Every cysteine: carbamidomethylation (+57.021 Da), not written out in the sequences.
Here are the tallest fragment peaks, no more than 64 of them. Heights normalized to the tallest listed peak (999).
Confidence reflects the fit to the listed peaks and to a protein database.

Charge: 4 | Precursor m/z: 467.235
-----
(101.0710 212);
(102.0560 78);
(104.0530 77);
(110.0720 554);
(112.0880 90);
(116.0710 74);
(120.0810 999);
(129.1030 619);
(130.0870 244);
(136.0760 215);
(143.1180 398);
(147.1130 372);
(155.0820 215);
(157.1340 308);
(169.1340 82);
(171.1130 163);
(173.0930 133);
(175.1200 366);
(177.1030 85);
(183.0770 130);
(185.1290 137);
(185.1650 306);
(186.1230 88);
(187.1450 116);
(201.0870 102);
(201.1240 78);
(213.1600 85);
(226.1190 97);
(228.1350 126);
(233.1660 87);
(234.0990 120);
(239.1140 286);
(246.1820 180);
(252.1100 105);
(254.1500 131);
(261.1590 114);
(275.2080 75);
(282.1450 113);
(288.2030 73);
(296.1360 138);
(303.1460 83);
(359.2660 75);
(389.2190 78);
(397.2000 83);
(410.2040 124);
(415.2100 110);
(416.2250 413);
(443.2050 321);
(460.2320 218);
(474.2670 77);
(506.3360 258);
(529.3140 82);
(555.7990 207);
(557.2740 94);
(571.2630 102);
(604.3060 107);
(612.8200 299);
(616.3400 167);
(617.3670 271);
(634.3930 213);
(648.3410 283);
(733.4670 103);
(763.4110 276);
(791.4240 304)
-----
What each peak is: [(175.1200, "y1 +R"), (288.2030, "y2 +I"), (791.4240, "y6"), (474.2670, "y7 2+ +R"), (555.7990, "y8 2+ +Y"), (612.8200, "y9 2+ +N"), (648.3410, "y10 2+ +A"), (239.1140, "b2 +HT"), (296.1360, "b3 +G"), (443.2050, "b4 +F"), (571.2630, "b5 +Q"), (604.3060, "y9-NH3 2+"), (415.2100, "a4"), (101.0710, "immonium Q"), (104.0530, "immonium M"), (110.0720, "immonium H"), (112.0880, "immonium R-NH3"), (120.0810, "immonium F"), (136.0760, "immonium Y")]
Proposed peptides:
1. HTGFQANYRPQMFIR, secure
Calculated monoisotopic mass: 1864.9155 Da
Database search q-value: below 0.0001
Taxon: Neurospora crassa
Measured neutral mass: 1864.911 Da
Order taken from the database: H1-T2, P10-F13

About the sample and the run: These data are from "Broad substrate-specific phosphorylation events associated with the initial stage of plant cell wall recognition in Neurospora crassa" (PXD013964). The sample derives from Neurospora crassa. Sample details: strain: FGSC 2489; genotype: wild type; medium: Vogel's salts, pre-grown on 2% sucrose; treatment: cellobiose; dose: 0.5%; time: 2 minute. Enzyme: trypsin. Spectra from Q Exactive.